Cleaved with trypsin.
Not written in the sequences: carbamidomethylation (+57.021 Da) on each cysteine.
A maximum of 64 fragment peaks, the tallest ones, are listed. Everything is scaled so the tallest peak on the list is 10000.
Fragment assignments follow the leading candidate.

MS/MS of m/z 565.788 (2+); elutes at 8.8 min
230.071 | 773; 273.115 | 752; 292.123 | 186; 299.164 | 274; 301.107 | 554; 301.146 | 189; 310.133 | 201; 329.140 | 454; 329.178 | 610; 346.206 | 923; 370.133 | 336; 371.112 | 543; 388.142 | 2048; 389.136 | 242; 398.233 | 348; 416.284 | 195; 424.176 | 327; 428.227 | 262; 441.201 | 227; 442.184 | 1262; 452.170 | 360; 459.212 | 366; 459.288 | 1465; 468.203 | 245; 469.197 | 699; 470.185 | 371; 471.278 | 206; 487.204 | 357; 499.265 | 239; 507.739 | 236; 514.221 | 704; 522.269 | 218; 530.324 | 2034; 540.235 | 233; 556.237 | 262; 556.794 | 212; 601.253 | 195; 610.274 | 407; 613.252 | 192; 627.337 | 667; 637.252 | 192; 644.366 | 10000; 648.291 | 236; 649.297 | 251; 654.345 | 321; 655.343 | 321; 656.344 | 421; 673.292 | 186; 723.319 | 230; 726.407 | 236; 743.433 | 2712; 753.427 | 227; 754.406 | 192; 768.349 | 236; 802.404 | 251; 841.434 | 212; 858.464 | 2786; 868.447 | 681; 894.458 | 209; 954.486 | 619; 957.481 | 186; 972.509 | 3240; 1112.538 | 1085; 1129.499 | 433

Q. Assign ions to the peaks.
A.
mz,ion
346.206,y3 +QAK
459.288,y4 +L
530.324,y5 +A
644.366,y6 +N
743.433,y7 +V
858.464,y8 +D
972.509,y9 +N
522.269,y10(2+) +A
273.115,b3 +SAN
388.142,b4 +D
487.204,b5 +V
601.253,b6 +N
329.178,y3-17
627.337,y6-17
726.407,y7-17
841.434,y8-17
954.486,y9-18
370.133,b4-18
371.112,b4-17
469.197,b5-18
470.185,b5-17
768.349,b8-17
459.212,a5
329.140,NDV internal
398.233,VNAL internal

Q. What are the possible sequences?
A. SANDVNALQAK
Confidence: 0.99

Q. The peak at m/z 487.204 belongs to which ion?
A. The peak at m/z 487.204 belongs to b5, i.e. the first 5 residues (SANDV), charge 1+.

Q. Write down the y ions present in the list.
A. y3, y4, y5, y6, y7, y8, y9 and y10.

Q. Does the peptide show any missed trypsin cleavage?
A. No.

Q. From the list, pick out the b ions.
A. b3, b4, b5 and b6.